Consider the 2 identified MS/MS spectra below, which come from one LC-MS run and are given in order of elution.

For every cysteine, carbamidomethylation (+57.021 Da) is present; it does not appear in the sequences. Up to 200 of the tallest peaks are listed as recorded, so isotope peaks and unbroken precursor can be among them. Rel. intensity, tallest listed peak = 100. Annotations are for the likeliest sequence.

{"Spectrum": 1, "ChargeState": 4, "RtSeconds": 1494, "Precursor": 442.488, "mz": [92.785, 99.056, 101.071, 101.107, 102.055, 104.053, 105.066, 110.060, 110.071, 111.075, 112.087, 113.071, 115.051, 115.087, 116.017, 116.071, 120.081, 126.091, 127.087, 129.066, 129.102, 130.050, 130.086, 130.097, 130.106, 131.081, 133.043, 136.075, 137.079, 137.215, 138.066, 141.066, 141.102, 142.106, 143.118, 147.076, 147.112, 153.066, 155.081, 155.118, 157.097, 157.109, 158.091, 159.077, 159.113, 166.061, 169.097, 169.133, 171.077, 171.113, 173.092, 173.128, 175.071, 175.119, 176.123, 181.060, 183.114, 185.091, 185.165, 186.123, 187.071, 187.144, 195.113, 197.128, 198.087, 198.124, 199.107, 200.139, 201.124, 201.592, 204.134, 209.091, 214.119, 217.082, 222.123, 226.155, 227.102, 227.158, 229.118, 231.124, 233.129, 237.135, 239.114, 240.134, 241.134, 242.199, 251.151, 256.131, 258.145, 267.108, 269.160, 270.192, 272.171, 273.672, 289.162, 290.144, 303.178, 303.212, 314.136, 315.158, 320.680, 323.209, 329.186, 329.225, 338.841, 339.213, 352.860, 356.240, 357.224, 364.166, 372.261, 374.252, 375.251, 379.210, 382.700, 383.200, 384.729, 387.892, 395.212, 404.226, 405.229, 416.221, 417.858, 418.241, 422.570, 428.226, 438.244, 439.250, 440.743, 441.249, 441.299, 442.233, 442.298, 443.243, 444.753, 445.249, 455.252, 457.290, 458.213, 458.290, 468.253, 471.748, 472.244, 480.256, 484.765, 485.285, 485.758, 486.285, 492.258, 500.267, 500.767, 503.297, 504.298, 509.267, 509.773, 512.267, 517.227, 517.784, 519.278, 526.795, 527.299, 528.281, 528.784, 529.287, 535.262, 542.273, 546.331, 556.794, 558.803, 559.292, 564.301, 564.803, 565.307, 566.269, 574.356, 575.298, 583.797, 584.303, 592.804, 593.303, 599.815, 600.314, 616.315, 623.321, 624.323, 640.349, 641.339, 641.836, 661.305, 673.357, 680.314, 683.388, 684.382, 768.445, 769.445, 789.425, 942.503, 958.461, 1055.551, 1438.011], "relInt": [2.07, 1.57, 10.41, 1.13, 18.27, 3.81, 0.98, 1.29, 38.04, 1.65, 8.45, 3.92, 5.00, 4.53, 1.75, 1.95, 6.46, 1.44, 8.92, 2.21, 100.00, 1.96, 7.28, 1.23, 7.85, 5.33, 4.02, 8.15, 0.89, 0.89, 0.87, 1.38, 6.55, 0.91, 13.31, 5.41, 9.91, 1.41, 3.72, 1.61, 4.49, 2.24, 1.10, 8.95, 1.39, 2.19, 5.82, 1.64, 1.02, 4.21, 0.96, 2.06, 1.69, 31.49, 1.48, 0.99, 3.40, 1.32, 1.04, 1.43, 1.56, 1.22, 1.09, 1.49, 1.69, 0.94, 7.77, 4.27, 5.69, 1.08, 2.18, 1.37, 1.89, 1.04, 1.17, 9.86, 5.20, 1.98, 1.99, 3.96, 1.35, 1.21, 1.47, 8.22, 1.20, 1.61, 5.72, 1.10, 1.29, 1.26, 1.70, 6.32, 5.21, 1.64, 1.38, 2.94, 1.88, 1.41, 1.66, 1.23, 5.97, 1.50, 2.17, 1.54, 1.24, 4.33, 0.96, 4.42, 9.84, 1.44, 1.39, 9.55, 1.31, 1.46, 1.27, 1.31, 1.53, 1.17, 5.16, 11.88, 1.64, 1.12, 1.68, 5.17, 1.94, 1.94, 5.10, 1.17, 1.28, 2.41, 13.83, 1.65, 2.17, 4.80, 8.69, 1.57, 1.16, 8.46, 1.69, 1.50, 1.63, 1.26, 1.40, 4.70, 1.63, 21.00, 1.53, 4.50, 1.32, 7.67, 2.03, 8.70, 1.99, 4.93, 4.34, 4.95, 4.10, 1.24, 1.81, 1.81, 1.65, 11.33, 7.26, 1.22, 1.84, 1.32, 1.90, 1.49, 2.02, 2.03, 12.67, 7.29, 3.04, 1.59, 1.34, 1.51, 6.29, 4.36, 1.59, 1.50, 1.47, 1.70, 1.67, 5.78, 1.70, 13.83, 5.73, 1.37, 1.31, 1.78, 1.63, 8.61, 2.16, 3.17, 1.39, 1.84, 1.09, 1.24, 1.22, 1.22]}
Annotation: y1 = 175.119; y2 = 303.178; y3 = 404.226; y4 = 503.297; y5 = 640.349; y5++ = 320.680; y5+++ = 214.119; y6 = 768.445; y6++ = 384.729; y8++ = 484.765; y9 = 1055.551; y9++ = 528.281; y10++ = 592.804; y11++ = 641.339; b2 = 270.192; b3 = 357.224; b4 = 485.285; y1-H2O = 157.109; y1-NH3 = 158.091; y5-NH3 = 623.321; y7-NH3++ = 440.743; y9-H2O++ = 519.278; y10-H2O++ = 583.797; b2-NH3++ = 127.087; b3-H2O = 339.213; b4-NH3 = 468.253; b12-NH3++ = 673.357; a2 = 242.199; a3 = 329.225; a4 = 457.290; internal PES = 314.136; Imm-Q = 101.071; Imm-K = 101.107; Imm-E = 102.055; Imm-H = 110.071; Imm-R-NH3 = 112.087; Imm-H 13C = 111.075; y1 13C = 176.123; y3 13C = 405.229; y7-NH3++ 13C = 441.249; a4 13C = 458.290; b4 13C = 486.285; y4 13C = 504.298; y9++ 13C = 528.784; y9++ 13C2 = 529.287; y10-H2O++ 13C = 584.303; y10++ 13C = 593.303; y5-NH3 13C = 624.323; y11++ 13C = 641.836; y6 13C = 769.445
Ranked matches: {"RLSQPESAEKHVTQR at M+1": "probable, 90%"}
Residues whose order the peaks leave open: R1-L2, A8-E9

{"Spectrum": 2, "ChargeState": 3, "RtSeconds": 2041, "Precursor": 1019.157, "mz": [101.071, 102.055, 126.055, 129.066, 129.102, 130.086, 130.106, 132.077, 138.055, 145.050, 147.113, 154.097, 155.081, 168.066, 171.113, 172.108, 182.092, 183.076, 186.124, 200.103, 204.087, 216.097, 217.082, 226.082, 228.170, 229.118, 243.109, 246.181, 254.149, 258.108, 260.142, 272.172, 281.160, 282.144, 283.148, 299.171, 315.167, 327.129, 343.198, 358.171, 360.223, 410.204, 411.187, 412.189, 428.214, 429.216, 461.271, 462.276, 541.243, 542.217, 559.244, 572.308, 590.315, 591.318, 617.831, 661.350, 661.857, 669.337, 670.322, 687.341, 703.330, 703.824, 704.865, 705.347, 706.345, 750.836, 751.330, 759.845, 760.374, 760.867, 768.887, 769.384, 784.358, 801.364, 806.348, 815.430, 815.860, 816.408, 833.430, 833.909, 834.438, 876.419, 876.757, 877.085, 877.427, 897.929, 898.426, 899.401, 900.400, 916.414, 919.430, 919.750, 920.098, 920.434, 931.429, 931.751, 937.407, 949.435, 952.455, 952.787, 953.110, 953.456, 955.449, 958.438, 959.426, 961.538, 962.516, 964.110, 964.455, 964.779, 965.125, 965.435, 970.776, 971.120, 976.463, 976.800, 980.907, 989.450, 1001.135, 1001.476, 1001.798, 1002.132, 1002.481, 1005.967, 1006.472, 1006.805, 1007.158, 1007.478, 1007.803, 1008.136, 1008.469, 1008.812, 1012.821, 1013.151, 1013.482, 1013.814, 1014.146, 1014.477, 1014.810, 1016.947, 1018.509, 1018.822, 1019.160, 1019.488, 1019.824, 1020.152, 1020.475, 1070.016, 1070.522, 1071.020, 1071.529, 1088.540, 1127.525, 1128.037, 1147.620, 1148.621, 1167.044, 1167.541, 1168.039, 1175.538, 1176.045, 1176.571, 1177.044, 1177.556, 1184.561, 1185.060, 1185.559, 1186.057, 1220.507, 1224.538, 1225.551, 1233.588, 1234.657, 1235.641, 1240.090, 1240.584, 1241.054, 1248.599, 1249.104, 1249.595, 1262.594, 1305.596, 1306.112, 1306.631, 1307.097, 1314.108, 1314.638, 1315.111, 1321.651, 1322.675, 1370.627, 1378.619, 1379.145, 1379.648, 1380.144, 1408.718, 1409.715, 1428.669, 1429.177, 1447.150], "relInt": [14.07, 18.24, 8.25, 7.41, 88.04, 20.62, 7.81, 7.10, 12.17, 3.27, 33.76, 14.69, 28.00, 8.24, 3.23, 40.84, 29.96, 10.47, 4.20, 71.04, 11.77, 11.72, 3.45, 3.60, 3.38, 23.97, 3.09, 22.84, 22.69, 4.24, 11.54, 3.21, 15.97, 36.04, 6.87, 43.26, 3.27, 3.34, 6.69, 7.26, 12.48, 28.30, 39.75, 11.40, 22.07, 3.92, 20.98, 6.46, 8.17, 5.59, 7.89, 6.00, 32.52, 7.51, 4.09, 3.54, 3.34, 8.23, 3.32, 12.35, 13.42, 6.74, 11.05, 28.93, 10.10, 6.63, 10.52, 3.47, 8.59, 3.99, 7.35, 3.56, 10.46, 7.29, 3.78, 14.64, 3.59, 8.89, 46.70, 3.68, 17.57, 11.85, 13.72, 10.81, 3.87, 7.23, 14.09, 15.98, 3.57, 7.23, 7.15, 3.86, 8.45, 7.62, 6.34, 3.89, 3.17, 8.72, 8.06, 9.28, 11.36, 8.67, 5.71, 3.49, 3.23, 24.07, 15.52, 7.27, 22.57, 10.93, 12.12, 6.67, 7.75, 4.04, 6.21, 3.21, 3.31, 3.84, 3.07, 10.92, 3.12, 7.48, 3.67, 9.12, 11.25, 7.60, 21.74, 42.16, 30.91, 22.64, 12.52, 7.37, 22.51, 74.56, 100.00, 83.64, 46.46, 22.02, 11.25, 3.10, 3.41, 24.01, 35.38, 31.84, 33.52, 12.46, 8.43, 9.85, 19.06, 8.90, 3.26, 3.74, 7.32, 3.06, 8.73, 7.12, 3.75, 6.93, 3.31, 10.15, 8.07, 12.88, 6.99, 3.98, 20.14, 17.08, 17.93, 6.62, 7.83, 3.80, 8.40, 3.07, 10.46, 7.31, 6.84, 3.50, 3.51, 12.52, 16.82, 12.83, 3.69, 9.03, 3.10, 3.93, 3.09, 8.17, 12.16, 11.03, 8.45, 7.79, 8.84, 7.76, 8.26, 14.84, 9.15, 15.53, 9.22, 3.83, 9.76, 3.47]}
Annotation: y1 = 147.113; y2 = 246.181; y3 = 360.223; y4 = 461.271; y5 = 590.315; y6 = 705.347; y7 = 833.430; y8 = 961.538; y10 = 1147.620; y11 = 1234.657; y11++ = 617.831; y12++ = 661.350; y13 = 1408.718; y13++ = 704.865; y14++ = 768.887; y16++ = 897.929; y18++ = 1005.967; y19++ = 1070.016; y20++ = 1127.525; y21++ = 1184.561; y22++ = 1248.599; y23++ = 1314.108; y24++ = 1378.619; y24+++ = 919.430; y25+++ = 952.455; b2 = 200.103; b3 = 299.171; b4 = 428.214; b5 = 559.244; b6 = 687.341; b8 = 916.414; b13++ = 759.845; y1-H2O = 129.102; y1-NH3 = 130.086; y2-H2O = 228.170; y3-NH3 = 343.198; y5-H2O = 572.308; y7-H2O = 815.430; y7-NH3 = 816.408; y14-NH3++ = 760.374; y21-H2O++ = 1175.538; y22-NH3++ = 1240.090; y23-NH3++ = 1305.596; b2-H2O = 182.092; b2-NH3 = 183.076; b3-H2O = 281.160; b3-NH3 = 282.144; b4-H2O = 410.204; b4-NH3 = 411.187; b5-H2O = 541.243; b5-NH3 = 542.217; b6-H2O = 669.337; b6-NH3 = 670.322; b7-NH3 = 784.358; b8-H2O = 898.426; b8-NH3 = 899.401; b13-H2O++ = 750.836; b13-NH3++ = 751.330; b21-NH3++ = 1167.044; b22-NH3++ = 1224.538; a1 = 101.071; a2 = 172.108; precursor-H2O+++ = 1012.821; precursor-NH3+++ = 1013.151; precursor+++ = 1018.822; internal AV = 171.113; internal QS = 216.097; internal SE = 217.082; internal VE = 229.118; internal EQ = 258.108; internal MK = 260.142; internal TNV = 315.167; internal KND = 358.171; Imm-E = 102.055; y1-H2O 13C = 130.106; b3-NH3 13C = 283.148; b4-NH3 13C = 412.189; b4 13C = 429.216; y4 13C = 462.276; y5 13C = 591.318; y12++ 13C = 661.857; y6 13C = 706.345; y14++ 13C = 769.384; y7 13C = 834.438; b8-NH3 13C = 900.400; y25+++ 13C = 952.787; y18++ 13C = 1006.472; precursor-NH3+++ 13C = 1013.482; precursor-NH3+++ 13C2 = 1013.814; precursor-NH3+++ 13C3 = 1014.146; precursor+++ 13C = 1019.160; precursor+++ 13C2 = 1019.488; precursor+++ 13C3 = 1019.824; y19++ 13C = 1070.522; y19++ 13C2 = 1071.020; y19++ 13C3 = 1071.529; y10 13C = 1148.621; b21-NH3++ 13C = 1167.541; b21-NH3++ 13C2 = 1168.039; y21-H2O++ 13C = 1176.045; y21++ 13C = 1185.060; y21++ 13C2 = 1185.559; y21++ 13C3 = 1186.057; y22-NH3++ 13C = 1240.584; y22++ 13C = 1249.104; y22++ 13C2 = 1249.595; y13 13C = 1409.715
Ranked matches: {"QAVEMKNDKSEEEQSSSSVKKDETNVK at M+1": "probable, 90%"}
Residues whose order the peaks leave open: Q1-A2, S10-E11, S18-V19

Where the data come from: Sampled organism(s): Homo sapiens. Digestion protease: trypsin. These are HCD spectra.